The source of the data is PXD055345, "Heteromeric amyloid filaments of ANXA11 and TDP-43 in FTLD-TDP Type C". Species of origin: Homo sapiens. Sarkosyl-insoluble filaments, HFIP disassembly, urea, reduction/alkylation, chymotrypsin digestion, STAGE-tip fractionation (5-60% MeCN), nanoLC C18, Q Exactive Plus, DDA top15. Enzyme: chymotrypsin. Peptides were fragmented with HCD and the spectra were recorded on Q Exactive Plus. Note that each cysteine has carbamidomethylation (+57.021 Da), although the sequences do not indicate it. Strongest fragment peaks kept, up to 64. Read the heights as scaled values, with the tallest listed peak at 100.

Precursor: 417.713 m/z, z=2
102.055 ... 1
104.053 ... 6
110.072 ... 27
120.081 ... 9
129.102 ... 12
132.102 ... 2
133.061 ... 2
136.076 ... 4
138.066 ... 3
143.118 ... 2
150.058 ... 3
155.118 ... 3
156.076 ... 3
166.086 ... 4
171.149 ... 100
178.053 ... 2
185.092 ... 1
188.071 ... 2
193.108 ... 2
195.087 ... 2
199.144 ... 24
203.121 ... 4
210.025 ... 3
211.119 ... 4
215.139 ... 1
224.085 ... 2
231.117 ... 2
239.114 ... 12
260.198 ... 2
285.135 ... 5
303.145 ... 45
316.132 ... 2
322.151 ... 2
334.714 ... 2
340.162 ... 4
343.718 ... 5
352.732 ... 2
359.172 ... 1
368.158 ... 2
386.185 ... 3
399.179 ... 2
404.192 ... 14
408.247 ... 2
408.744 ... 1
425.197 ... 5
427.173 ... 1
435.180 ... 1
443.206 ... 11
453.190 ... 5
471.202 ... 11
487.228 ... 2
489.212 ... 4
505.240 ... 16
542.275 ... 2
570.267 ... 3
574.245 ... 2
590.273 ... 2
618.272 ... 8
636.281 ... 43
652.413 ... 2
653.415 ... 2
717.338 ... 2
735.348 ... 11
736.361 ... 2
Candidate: VVMTTHF
P(correct): 99%
Modified residues: none
Elemental formula: C38H59N9O10S
Theoretical neutral mass: 833.4106 Da
Cleavages seen: 6 of 6
Precursor neutral mass: 833.411 Da
Stretches of unproven order: none
Ions assigned: 104.053 [imm. M], 110.072 [imm. H], 120.081 [imm. F], 166.086 [y1], 171.149 [a2], 199.144 [b2], 203.121 [internal VM-CO], 211.119 [internal TH-CO], 231.117 [internal VM], 239.114 [internal TH], 285.135 [y2-H2O], 303.145 [y2], 322.151 [internal TTH-H2O], 340.162 [internal TTH], 359.172 [y6-H2O²⁺], 386.185 [y3-H2O], 404.192 [y3], 471.202 [internal MTTH], 487.228 [y4-H2O], 505.240 [y4], 618.272 [y5-H2O], 636.281 [y5], 717.338 [y6-H2O], 735.348 [y6]